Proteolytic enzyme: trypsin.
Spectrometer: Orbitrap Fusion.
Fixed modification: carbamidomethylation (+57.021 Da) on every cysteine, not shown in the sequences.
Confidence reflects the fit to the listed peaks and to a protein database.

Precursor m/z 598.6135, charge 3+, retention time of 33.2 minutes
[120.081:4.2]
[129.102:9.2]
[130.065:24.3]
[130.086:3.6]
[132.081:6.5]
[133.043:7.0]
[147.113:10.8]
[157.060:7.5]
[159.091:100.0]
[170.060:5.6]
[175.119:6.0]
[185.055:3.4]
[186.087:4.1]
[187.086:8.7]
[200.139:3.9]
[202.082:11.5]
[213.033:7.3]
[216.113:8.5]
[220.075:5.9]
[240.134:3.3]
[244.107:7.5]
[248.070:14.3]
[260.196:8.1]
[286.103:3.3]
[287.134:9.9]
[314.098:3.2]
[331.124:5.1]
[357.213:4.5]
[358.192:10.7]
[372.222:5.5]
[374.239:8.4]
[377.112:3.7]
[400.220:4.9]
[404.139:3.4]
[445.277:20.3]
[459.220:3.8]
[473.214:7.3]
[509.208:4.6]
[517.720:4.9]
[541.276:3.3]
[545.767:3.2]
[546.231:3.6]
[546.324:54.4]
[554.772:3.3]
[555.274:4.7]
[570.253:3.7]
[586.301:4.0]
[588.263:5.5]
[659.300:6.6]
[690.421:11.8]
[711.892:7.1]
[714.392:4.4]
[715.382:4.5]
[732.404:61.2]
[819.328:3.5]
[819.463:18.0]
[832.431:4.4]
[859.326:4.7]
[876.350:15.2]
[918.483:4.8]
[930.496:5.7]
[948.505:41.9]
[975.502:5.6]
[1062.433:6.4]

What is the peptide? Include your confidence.
SNEKEACGWWTANIK, probability 99%

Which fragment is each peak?
129.102 y1-H2O, 130.086 y1-NH3, 133.043 C(cam) immonium, 147.113 y1, 159.091 W immonium, 185.055 b2-NH3, 186.087 int AN, 202.082 b2, 216.113 int GW-CO, 244.107 int GW, 260.196 y2, 287.134 int TAN, 314.098 b3-NH3, 331.124 b3, 357.213 y3-NH3, 358.192 y6-NH3^2, 374.239 y3, 400.220 int TANI, 404.139 int CGW, 445.277 y4, 459.220 b4, 473.214 int WTAN, 546.324 y5, 570.253 b5-H2O, 588.263 b5, 659.300 b6, 714.392 y6-H2O, 715.382 y6-NH3, 732.404 y6, 819.328 b7, 859.326 b8-NH3, 876.350 b8, 918.483 y7, 975.502 y8, 1062.433 b9

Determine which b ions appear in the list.
b2, b3, b4, b5, b6, b7, b8 and b9.

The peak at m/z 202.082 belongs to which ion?
The signal at m/z 202.082 is annotated b2: the first 2 residues (SN), charge 1+.

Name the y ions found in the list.
y1, y2, y3, y4, y5, y6, y7 and y8.

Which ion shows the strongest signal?
The identity of the m/z 159.091 peak is W immonium: the immonium ion of tryptophan.